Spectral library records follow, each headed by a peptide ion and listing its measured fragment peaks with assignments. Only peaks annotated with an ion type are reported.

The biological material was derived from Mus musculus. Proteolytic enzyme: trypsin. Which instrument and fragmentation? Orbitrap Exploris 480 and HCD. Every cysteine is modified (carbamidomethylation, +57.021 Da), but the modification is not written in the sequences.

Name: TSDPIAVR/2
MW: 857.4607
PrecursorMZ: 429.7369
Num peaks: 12
158.092 7 y1-NH3
161.092 22 a2
171.076 12 b2-H2O
175.119 41 y1
189.087 11 b2
278.184 14 y5^2
282.183 6 int(PIA)
286.104 8 b3-H2O
345.224 18 y3
555.361 100 y5
670.388 13 y6
757.423 7 y7
How sure: 0.99

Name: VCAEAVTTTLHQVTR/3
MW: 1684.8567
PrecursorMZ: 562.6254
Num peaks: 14
110.071 59 immonium H
133.043 27 immonium C(cam)
175.119 52 y1
232.112 21 a2
260.105 35 b2
320.680 18 y5^2
503.294 32 y4
528.796 23 y9^2
640.356 76 y5
753.436 32 y6
854.476 39 y7
955.528 45 y8
1056.579 100 y9
1155.647 30 y10
How sure: 0.99

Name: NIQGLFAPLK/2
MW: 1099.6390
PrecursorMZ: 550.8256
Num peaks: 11
120.081 64 immonium F
129.102 56 y1-H2O
130.086 12 y1-NH3
147.113 39 y1
200.139 100 a2
228.134 16 b2
357.250 60 y3
428.291 18 y4
745.454 26 y7
856.500 16 y8-NH3
873.519 17 y8
How sure: 0.99